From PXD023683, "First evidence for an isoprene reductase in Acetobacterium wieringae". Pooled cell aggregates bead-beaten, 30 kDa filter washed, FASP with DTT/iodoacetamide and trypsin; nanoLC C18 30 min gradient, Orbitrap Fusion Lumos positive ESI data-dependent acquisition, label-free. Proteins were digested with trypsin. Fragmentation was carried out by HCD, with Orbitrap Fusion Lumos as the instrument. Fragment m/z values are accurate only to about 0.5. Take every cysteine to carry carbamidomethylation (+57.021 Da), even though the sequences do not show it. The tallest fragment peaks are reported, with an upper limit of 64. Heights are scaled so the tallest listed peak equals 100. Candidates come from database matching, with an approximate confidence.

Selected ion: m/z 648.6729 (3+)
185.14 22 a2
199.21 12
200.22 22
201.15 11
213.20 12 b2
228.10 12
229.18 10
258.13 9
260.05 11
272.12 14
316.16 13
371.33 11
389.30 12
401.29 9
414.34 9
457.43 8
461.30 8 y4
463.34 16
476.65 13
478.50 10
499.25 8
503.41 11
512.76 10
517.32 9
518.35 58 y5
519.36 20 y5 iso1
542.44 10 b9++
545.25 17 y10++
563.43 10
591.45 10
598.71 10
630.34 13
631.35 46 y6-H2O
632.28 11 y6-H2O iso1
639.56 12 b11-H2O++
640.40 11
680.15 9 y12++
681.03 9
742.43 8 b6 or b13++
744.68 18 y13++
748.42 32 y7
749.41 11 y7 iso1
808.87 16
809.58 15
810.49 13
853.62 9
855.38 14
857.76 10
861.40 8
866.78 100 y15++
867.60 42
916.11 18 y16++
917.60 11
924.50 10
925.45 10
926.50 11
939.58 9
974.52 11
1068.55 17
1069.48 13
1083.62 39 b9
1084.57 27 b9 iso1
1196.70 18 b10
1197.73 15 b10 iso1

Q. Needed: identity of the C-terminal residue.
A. Arginine [R].

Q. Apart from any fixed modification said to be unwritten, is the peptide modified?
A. No, nothing to report.

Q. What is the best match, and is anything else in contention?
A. LVDEERIPMIVMGTQGR (near certain)